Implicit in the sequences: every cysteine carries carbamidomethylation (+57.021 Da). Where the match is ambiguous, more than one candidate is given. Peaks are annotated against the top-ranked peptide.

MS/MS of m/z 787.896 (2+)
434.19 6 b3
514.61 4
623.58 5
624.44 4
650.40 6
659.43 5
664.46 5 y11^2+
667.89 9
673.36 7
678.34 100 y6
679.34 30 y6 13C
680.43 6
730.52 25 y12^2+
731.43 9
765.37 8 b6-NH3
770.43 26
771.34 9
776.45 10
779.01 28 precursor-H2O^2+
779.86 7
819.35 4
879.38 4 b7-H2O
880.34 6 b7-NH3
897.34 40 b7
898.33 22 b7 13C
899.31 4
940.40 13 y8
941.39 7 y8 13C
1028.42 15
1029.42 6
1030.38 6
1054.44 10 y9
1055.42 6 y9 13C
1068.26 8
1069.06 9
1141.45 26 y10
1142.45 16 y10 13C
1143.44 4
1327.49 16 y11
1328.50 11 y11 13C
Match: DK(+4.03)WSNFDPTGLER(+6.02) [99%]
PTMs: a SILAC label on K2 and a heavy SILAC label on R13 | Chemical formula: C63[13C]6H97[2H]4N19O23 | Calculated mass: 1573.7770 Da | Share of listed intensity explained: 70% | Precursor neutral mass: 1573.777 Da

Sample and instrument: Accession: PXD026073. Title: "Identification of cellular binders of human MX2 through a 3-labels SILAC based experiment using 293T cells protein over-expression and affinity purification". The specimen is from Homo sapiens. Protein digestion was performed with trypsin. Instrument: LTQ Orbitrap Velos. The fragment scans are low resolution (about ±0.5 m/z).